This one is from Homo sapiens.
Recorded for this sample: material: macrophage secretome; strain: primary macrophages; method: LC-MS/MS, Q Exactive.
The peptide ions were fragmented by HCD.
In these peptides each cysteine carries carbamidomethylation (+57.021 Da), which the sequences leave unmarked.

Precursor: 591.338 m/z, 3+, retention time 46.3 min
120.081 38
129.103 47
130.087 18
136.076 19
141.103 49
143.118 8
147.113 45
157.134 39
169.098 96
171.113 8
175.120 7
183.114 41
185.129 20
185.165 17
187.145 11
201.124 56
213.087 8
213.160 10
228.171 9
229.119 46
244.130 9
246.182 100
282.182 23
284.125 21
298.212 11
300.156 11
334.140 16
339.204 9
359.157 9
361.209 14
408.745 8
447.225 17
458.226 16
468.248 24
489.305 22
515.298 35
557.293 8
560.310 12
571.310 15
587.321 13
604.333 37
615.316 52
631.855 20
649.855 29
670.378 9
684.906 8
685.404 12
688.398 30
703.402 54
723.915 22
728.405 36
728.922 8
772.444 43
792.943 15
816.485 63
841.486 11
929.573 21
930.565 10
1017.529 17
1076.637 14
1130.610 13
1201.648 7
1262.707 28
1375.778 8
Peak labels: imm. F = 120.081 | y1-H2O = 129.103 | y1-NH3 = 130.087 | int PA-CO = 141.103 | int IG-CO = 143.118 | y1 = 147.113 | int AI-CO = 157.134 | int PA = 169.098 | int IG = 171.113 | int AI = 185.129 | int LV-CO = 185.165 | a2 = 201.124 | int DP = 213.087 | int LV = 213.160 | y2-H2O = 228.171 | b2 = 229.119 | int DK = 244.130 | y2 = 246.182 | int PAI = 282.182 | int DPA = 284.125 | int IGE = 300.156 | int GEF = 334.140 | int PAIG = 339.204 | int DKD = 359.157 | y3 = 361.209 | y7++ = 408.745 | int IGEF = 447.225 | int VDKD = 458.226 | int PAIGE = 468.248 | y4 = 489.305 | y14+++ = 515.298 | y5 = 604.333 | int PAIGEF = 615.316 | y11++ = 631.855 | y12++ = 688.398 | y6 = 703.402 | y13++ = 723.915 | y14++ = 772.444 | y7 = 816.485 | y8 = 929.573 | y9 = 1076.637 | y11 = 1262.707 | y12 = 1375.778
Best hit: LDPAIGEFILVDKDVK (very high, 99%)
Calculated mass: 1770.9768 Da
Protein match: Fructose-1,6-bisphosphatase 1 (FBP1, P09467)
Location: 187-202
Taxon: Homo sapiens
Neutral mass: 1770.992 Da
Order taken from the database: L1-D2, G6-E7